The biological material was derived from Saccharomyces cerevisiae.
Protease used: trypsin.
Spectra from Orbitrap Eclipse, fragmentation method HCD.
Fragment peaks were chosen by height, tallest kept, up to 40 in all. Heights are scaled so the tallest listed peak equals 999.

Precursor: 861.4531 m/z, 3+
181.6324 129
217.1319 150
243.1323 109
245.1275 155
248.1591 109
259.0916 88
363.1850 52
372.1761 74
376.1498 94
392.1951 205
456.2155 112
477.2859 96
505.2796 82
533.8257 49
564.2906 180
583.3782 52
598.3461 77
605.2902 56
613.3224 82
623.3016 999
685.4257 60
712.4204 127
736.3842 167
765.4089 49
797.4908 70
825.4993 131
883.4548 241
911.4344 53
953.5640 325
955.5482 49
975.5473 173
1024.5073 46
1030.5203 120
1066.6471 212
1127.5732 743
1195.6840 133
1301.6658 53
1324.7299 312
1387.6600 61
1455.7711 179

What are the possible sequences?
KLVLEELQLEEMPFFIPYDTK
Certainty: confident
Alternative assignments: n/a

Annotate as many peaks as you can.
248.1591 [y2] | 363.1850 [y3] | 623.3016 [y5] | 736.3842 [y6] | 883.4548 [y7] | 1030.5203 [y8] | 1127.5732 [y9] | 564.2906 [y9^2] | 1387.6600 [y11] | 583.3782 [b5] | 712.4204 [b6] | 825.4993 [b7] | 953.5640 [b8] | 477.2859 [b8^2] | 1066.6471 [b9] | 533.8257 [b9^2] | 1195.6840 [b10] | 598.3461 [b10^2] | 1324.7299 [b11] | 1455.7711 [b12] | 605.2902 [y5-H2O] | 217.1319 [internal PF-CO] | 243.1323 [internal LE] | 245.1275 [internal PF] | 259.0916 [internal EE] | 372.1761 [internal LEE] | 376.1498 [internal PYD] | 392.1951 [internal PFF] | 505.2796 [internal PFFI]